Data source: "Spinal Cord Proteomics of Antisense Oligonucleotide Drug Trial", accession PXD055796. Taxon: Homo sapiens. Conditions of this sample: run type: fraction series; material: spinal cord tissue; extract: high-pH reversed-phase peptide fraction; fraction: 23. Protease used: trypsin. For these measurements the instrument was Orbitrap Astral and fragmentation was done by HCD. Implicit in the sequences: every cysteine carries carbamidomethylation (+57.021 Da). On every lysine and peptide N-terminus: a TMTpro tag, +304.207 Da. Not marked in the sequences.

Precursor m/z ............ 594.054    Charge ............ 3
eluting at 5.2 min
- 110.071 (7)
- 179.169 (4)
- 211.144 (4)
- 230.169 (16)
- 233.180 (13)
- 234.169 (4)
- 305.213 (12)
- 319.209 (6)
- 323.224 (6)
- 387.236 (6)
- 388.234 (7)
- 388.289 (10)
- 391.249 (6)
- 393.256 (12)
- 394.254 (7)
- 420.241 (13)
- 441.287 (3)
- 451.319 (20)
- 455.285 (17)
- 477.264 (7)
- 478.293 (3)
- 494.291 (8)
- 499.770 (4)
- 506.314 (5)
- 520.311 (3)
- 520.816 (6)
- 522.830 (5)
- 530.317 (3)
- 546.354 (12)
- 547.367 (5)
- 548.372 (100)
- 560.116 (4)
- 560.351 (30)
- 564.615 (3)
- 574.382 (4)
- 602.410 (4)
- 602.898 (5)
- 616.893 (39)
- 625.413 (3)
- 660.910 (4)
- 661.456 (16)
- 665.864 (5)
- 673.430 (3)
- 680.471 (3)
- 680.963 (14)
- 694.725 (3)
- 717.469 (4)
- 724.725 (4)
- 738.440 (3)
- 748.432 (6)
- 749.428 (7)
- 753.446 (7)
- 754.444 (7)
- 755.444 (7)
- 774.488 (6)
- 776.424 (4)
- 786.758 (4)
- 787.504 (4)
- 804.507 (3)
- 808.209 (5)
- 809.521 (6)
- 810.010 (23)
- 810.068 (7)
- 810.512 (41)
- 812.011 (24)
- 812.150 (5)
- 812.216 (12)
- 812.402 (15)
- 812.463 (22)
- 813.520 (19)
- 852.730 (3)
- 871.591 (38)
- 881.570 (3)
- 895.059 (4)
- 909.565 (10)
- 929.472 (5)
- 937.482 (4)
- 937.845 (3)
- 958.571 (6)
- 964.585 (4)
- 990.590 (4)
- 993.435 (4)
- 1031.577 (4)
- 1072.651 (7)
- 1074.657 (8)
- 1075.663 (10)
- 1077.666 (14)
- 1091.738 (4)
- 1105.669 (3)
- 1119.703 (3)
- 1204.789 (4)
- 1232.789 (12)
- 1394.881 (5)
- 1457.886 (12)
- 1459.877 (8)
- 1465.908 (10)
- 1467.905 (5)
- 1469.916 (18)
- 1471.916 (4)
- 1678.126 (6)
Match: DGKPLLPK
Probability: 99%
Chemical formula: C64[13C]21H145N13[15N]6O20
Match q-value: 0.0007
From protein: Calpastatin (CAST, P20810)
Residues: 490-497
Taxon: Homo sapiens
Stretches of unproven order: P4-L5
Annotated peaks: 305.213 [whole tag] | 420.241 [b1] | 451.319 [y1] | 455.285 [b3^2] | 477.264 [b2] | 548.372 [y2] | 560.351 [b5^2] | 616.893 [b6^2] | 661.456 [y3] | 680.963 [y7^2] | 871.591 [y5] | 881.570 [a3] | 909.565 [b3] | 1119.703 [b5] | 1204.789 [a6] | 1232.789 [b6]